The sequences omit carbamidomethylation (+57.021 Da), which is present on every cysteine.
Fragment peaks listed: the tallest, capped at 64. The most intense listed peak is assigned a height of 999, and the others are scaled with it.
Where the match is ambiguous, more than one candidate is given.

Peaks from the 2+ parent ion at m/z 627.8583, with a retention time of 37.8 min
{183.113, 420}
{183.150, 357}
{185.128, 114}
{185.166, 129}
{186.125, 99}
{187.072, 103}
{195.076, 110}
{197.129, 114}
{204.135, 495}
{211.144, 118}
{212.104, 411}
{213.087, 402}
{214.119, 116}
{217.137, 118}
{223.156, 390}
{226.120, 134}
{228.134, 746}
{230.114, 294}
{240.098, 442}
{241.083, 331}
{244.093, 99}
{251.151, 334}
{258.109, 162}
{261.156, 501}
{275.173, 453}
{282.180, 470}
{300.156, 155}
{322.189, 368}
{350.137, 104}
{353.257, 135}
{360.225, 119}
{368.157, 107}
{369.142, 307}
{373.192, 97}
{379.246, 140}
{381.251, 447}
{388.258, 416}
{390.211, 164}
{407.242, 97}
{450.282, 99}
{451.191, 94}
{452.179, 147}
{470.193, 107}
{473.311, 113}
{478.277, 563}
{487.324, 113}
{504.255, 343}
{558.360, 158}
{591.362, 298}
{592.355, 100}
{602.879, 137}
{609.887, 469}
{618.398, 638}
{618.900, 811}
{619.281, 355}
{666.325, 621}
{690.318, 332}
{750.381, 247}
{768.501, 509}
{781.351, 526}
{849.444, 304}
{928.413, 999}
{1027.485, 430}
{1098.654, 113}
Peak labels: y2 +GK (204.135); y3 +A (275.173); y4 +I (388.258); y5 +V (487.324); y6 +A (558.360); y8 +PL (768.501); b2 +QE (258.109); y2-H2O (186.125); b2-H2O (240.098); b2-NH3 (241.083); b3-H2O (368.157); b3-NH3 (369.142); b4-NH3 (470.193); b7-H2O (750.381); b8-H2O (849.444); a2 (230.114); int. PLA (282.180); int. PLAV (381.251)
Best candidate: QEQTPLAVIAGK
Confidence in the match: 0.99
Alternative assignments: none found
Mods: none | Formula: C55H95N15O18 | Calculated mass: 1253.6980 Da | Bond coverage: 7 of 11 | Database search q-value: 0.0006
Another precursor seems to contribute: GAVVFDNTEFR, 2+, precursor 627.81. Ions: b3 (228.134); y2 (322.189); y5 (666.325); y6 (781.351); y7 (928.413); y8 (1027.485)

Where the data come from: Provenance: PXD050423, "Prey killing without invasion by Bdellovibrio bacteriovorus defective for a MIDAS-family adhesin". Recorded for this sample: organism: Escherichia coli prey with Bdellovibrio bacteriovorus predator; strain: B. bacteriovorus HD100 Δbd0875 on E. coli S17-1; material: empty bdelloplasts enriched by Percoll gradient; genotype: predator deletion of bd0875 (MIDAS adhesin). Digestion: trypsin. Run on Q Exactive, fragmented with HCD.